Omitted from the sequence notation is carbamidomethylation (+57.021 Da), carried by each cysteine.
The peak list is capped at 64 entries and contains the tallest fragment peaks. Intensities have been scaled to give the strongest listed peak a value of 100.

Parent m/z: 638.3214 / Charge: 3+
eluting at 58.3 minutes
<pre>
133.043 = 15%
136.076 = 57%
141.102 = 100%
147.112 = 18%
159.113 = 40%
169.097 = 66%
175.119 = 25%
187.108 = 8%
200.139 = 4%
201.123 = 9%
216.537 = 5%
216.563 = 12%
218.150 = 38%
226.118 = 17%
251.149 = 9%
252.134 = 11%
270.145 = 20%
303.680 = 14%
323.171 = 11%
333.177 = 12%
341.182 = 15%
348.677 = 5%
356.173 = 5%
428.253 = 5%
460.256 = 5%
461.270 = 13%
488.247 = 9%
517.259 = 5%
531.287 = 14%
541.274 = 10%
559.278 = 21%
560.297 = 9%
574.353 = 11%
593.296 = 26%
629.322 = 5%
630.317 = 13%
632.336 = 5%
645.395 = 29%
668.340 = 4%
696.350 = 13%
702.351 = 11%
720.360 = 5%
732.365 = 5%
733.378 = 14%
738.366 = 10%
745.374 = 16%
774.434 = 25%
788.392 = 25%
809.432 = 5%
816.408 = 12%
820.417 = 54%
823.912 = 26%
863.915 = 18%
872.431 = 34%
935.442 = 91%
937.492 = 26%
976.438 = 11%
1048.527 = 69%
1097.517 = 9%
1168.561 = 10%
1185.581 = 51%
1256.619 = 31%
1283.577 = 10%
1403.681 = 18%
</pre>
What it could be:
1. SVKSDIDACYEALKDAK (0.90)
Monoisotopic mass: 1911.9248 Da
Error: +9.2 ppm
Explained intensity: 36%
Taxon: Streptococcus mutans
Measured neutral mass: 1911.942 Da
Residues whose order the peaks leave open: S1-V2, K3-D5
Ions assigned:
169.097  b2-H2O
136.076  Y immonium
159.113  a2
218.150  y2
645.395  y6
937.492  y8
774.434  y7
147.112  y1
863.915  y15++
745.374  b7
133.043  C(cam) immonium
461.270  y4
333.177  y3
816.408  b8
976.438  b9
574.353  y5
1283.577  y11
1168.561  y10
1097.517  y9
201.123  y2-NH3
187.108  b2
428.253  internal-ALKD
517.259  b5
200.139  y2-H2O

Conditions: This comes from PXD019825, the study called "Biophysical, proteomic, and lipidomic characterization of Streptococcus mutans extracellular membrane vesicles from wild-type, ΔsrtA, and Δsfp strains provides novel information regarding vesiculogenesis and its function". The sample was obtained from Streptococcus mutans serotype C. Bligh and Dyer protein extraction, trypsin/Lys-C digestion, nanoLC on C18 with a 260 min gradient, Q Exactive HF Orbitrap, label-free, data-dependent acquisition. Recorded for this sample: material: cytoplasmic membrane; medium: Terleckyj defined medium; genotype: wild type. The digest was prepared with trypsin. Which instrument? Q Exactive HF.